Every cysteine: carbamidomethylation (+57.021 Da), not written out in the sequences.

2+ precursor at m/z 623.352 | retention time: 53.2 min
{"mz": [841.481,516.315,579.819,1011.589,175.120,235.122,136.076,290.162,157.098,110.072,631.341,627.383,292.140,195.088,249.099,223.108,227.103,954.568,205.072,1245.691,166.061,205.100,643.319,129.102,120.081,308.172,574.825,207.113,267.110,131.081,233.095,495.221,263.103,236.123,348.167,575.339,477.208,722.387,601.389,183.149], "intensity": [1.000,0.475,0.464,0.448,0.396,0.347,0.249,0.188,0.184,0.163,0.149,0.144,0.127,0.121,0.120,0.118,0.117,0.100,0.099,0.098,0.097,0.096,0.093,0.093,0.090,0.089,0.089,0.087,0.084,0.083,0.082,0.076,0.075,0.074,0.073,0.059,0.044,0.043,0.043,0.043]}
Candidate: PHGIPIDLLDR
Certainty: possible
Close rivals: PHGIPLDLLDR - possible
Observed mass: 1244.689 Da
Labelled peaks (first sequence): 110.072 -> imm H, 175.120 -> y1, 195.088 -> int. HG, 235.122 -> b2, 236.123 -> b2 isotope, 292.140 -> b3, 308.172 -> int. HGI, 516.315 -> y4, 574.825 -> y10++, 631.341 -> y5, 841.481 -> y7, 954.568 -> y8, 1011.589 -> y9, 1245.691 -> prec

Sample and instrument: organism=Homo sapiens. The method of fragmentation was HCD.